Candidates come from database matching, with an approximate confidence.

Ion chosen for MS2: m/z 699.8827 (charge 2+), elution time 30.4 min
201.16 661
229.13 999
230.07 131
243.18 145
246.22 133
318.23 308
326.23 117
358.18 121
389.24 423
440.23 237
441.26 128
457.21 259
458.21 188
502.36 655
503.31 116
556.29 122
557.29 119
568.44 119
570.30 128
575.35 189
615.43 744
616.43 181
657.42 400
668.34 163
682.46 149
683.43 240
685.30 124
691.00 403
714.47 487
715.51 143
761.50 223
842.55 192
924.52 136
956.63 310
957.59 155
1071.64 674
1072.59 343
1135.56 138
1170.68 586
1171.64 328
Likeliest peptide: VEVDNQVILAGNK (0.99)
Modifications: none; Monoisotopic mass: 1397.7514 Da; Error: -0.4 ppm; Matched intensity: 72%; Residues whose order the peaks leave open: V1-E2, G11-K13
Assigned peaks:
mz,ion
229.13,b2
615.43,y6
1071.64,y10
201.16,a2
502.36,y5
1170.68,y11
714.47,y7
389.24,y4
691.00,parent-H2O^2+
1072.59,y10 13C
1171.64,y11 13C
956.63,y9
318.23,y3
842.55,y8
616.43,y6 13C
668.34,b6-NH3
957.59,y9 13C
243.18,y2-H2O
715.51,y7 13C
685.30,b6
557.29,b5
503.31,y5 13C

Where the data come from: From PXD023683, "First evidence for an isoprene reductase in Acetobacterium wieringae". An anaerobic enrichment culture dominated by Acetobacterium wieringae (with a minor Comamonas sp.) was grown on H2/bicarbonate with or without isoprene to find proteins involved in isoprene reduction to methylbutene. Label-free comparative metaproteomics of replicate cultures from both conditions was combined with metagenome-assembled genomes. Experimental condition: organism: enrichment culture (Acetobacterium wieringae and Comamonas sp.); material: cells; medium: H2/bicarbonate minimal medium; treatment: no isoprene; time: 10 days. For digestion, trypsin was used. Tandem mass spectra were obtained on Orbitrap Fusion Lumos by means of HCD fragmentation. MS2 resolution: low (0.5 m/z tolerance).